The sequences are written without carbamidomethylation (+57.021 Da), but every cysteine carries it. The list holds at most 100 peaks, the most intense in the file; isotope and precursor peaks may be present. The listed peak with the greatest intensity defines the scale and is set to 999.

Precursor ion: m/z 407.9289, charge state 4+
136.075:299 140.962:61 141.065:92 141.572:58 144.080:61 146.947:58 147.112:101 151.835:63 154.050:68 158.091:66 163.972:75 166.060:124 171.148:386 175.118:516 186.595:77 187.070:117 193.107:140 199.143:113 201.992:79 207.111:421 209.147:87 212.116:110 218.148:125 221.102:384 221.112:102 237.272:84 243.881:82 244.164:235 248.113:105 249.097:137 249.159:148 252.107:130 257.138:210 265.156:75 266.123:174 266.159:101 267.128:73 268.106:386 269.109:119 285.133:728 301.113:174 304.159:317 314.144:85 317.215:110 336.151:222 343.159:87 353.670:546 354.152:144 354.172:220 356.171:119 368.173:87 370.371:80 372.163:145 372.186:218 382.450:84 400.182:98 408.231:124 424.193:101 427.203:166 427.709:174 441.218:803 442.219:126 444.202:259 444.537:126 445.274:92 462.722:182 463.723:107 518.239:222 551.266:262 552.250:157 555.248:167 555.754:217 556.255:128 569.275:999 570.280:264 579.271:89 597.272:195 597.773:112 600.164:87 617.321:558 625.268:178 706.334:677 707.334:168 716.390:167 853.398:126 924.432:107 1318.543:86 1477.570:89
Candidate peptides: {"SFHM(+15.99)GEAFHQHER": "99%"}
Mods: oxidation on M4
Molecular formula: C70H97N23O21S
Calculated monoisotopic mass: 1627.6950 Da
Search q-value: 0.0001
Measured neutral mass: 1627.686 Da
Order not shown by the fragments: S1-H3, G5-E6
Annotation: 158.091 y1-NH3+, 175.118 y1+, 187.070 int GE, 207.111 a2+, 221.112 y3++, 257.138 int FH-CO, 266.123 int HQ, 267.128 int HQ isotope, 285.133 int FH, 304.159 y2+, 353.670 y5++, 354.172 y5++ isotope, 356.171 int AFH, 372.163 b3+, 424.193 y3-NH3+, 427.203 y6++, 441.218 y3+, 442.219 y3+ isotope, 462.722 y7++, 518.239 y8-H2O++, 551.266 y4-H2O+, 552.250 y4-NH3+, 555.754 y9++, 556.255 y9++ isotope, 569.275 y4+, 570.280 y4+ isotope, 706.334 y5+, 707.334 y5+ isotope, 853.398 y6+, 924.432 y7+

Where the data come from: The proteins were cleaved with trypsin. Instrument: Orbitrap Fusion Lumos, HCD.